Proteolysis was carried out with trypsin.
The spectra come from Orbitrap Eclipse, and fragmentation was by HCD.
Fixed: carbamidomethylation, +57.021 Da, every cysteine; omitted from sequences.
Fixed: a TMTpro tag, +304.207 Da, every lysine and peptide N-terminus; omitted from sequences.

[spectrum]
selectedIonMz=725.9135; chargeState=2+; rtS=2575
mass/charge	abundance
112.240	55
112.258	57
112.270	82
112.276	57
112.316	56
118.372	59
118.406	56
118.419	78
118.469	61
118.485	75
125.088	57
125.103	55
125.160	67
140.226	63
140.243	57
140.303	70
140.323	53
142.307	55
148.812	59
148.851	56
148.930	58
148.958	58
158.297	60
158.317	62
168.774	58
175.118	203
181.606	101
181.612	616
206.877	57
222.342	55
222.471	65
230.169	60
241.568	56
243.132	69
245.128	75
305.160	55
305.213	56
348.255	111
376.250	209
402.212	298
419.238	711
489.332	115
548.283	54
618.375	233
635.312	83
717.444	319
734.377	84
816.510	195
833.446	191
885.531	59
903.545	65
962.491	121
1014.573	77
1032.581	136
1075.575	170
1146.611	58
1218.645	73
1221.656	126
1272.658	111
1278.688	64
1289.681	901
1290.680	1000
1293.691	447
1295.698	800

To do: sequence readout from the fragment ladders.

The precursor sits at m/z 725.9135 with charge 2+, so the neutral mass is 1449.812 Da.

Reading from the C-terminal end, the y series starts at water plus a proton (19.018):
y1 175.118: +156.100 = R
y3 419.238: +244.120 = tentatively F + P, or L/I + M, order unknown
y4 548.283: +129.045 = E
y5 635.312: +87.029 = S
y6 734.377: +99.065 = V
y7 833.446: +99.069 = V
y8 962.491: +129.045 = E
y9 1075.575: +113.084 = L/I
Last y -> MH+ (whole peptide): 375.24 = A with the terminal +304.21

The b-ion series, read from the N-terminus, with a start of 1.007 (one proton):
b1 376.250: +375.243 = A with the terminal +304.21
b2 489.332: +113.082 = L/I
b3 618.375: +129.043 = E
b4 717.444: +99.069 = V
b5 816.510: +99.066 = V
b6 903.545: +87.035 = S
b7 1032.581: +129.036 = E
Subtracting water and the last b ion from MH+: 400.23 = an open gap

Result: ALEVVSE(244.120 Da)R, incomplete where a mass is shown. I and L are not distinguished.

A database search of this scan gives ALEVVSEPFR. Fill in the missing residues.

244.120 Da is PF, whose residues add up to 244.121.
Peptide mass: 1449.815 Da (calculated).

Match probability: 0.99
Peak annotations: y1 at 175.118; y3 at 419.238; y4 at 548.283; y5 at 635.312; y6 at 734.377; y7 at 833.446; y8 at 962.491; y9 at 1075.575; b1 at 376.250; b2 at 489.332; b3 at 618.375; b4 at 717.444; b5 at 816.510; b6 at 903.545; b7 at 1032.581; y2-17 at 305.160; y3-17 at 402.212; b6-18 at 885.531; b7-18 at 1014.573; a1 at 348.255; whole tag at 305.213